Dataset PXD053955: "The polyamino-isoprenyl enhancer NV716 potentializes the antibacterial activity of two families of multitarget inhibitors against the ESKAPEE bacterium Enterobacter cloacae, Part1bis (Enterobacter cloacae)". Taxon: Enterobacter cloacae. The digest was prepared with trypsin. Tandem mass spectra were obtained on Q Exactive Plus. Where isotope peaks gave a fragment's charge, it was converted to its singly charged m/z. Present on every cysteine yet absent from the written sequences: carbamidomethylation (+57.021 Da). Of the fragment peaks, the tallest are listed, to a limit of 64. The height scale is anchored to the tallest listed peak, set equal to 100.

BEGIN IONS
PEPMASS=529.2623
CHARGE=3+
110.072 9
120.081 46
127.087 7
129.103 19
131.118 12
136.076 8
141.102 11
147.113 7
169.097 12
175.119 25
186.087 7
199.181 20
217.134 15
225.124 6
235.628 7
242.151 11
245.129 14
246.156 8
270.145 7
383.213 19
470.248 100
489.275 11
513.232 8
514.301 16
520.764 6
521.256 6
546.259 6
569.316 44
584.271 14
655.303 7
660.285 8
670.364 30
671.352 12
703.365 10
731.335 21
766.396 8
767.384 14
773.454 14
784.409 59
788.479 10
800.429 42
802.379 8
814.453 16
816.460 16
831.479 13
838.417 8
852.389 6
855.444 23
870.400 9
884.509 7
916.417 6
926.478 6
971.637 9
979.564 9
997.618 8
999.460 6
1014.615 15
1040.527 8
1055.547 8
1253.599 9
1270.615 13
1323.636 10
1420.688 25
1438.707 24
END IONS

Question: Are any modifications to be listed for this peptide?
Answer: No modification to report.

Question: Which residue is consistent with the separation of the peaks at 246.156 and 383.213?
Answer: The gap comes to 137.057. The residue that fits is histidine (H), residue mass 137.059.

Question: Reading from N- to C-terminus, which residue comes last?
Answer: Arginine, R.

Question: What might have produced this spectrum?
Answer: FPATENAANTVSHAR, 99%

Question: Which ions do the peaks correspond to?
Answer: 175.119 = y1, 246.156 = y2, 383.213 = y3, 470.248 = y4, 235.628 = y4²⁺, 569.316 = y5, 670.364 = y6, 784.409 = y7, 855.444 = y8, 926.478 = y9, 1040.527 = y10, 520.764 = y10²⁺, 1270.615 = y12, 1438.707 = y14, 245.129 = b2, 546.259 = b5, 731.335 = b7, 802.379 = b8, 916.417 = b9, 766.396 = y7-H2O, 767.384 = y7-NH3, 838.417 = y8-NH3, 1253.599 = y12-NH3, 1323.636 = y13-H2O, 1420.688 = y14-H2O, 999.460 = b10-H2O, 217.134 = a2, 141.102 = internal PA-CO, 169.097 = internal PA, 186.087 = internal NA, 270.145 = internal PAT, 513.232 = internal PATEN, 584.271 = internal PATENA, 110.072 = imm H, 120.081 = imm F

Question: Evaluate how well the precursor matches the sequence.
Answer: Taking 529.2621 as the calculated m/z, the error equals +0.4 ppm.

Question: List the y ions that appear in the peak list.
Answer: y1, y2, y3, y4, y5, y6, y7, y8, y9, y10, y12 and y14.

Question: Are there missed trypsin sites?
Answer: It has none.